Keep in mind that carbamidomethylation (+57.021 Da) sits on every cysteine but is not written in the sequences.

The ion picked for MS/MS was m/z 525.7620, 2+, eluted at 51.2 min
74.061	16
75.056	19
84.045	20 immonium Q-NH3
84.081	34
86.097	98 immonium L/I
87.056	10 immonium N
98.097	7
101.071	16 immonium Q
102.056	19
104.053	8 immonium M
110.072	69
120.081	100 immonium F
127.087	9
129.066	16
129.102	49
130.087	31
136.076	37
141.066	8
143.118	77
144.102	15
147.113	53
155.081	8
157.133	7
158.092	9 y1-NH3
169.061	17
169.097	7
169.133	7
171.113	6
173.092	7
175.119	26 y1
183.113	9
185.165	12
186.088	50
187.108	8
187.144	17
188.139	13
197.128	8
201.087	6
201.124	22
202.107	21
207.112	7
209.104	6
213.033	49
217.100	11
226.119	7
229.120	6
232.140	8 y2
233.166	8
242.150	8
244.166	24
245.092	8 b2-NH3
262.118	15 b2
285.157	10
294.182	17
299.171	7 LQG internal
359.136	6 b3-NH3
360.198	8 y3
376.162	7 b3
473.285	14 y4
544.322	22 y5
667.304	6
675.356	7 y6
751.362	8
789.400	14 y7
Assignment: FNNMALQGR
Certainty: almost certain
PTMs: none
Elemental formula: C44H71N15O13S
Mass error: +1.7 ppm
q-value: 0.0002
Protein's organism: Caenorhabditis elegans
Order not fixed by the main ion series: F1-N2

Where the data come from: Species in the dataset: Caenorhabditis elegans and Homo sapiens. The protease here was trypsin. Mass spectrometer: Q Exactive HF. Fragmentation method: HCD.